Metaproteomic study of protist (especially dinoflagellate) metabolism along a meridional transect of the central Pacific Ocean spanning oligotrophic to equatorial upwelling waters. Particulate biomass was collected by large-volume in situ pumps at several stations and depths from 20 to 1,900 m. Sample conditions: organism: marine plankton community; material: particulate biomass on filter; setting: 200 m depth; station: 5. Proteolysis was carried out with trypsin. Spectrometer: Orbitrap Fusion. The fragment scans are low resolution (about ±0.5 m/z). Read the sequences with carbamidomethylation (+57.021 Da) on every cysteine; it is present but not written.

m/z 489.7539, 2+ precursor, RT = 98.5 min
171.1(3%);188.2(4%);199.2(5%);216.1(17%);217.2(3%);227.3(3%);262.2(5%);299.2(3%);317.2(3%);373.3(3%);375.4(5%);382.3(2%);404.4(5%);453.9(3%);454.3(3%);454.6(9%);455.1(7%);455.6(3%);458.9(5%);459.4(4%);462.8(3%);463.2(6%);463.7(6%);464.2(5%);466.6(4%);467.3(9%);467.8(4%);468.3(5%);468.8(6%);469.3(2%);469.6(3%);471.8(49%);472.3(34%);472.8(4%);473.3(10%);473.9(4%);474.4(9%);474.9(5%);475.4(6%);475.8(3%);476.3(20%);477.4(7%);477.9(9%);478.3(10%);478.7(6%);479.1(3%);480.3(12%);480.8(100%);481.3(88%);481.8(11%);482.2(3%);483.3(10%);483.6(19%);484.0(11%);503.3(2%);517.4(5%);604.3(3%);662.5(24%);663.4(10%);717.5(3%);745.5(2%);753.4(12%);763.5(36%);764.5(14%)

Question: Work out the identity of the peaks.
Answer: y2 at 262.2, y3 at 375.4, y4 at 476.3, y5 at 662.5, y6 at 763.5, b2 at 216.1, b3 at 317.2, b4 at 503.3, b5 at 604.3, b6 at 717.5, y4-NH3 at 459.4, y6-H2O at 745.5, b2-NH3 at 199.2, b3-H2O at 299.2, a2 at 188.2, prec-H2O++ at 480.8, y4 13C at 477.4, y5 13C at 663.4, y6 13C at 764.5

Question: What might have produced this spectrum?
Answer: NTTWTLSR - 0.95

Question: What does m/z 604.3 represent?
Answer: For m/z 604.3, the assignment is b5: the first 5 residues (NTTWT), charge 1+.

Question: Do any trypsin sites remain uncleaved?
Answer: None were missed.

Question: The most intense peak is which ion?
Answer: The signal at m/z 480.8 is annotated prec-H2O++: the whole peptide after loss of water.

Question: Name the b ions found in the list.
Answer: b2, b3, b4, b5 and b6.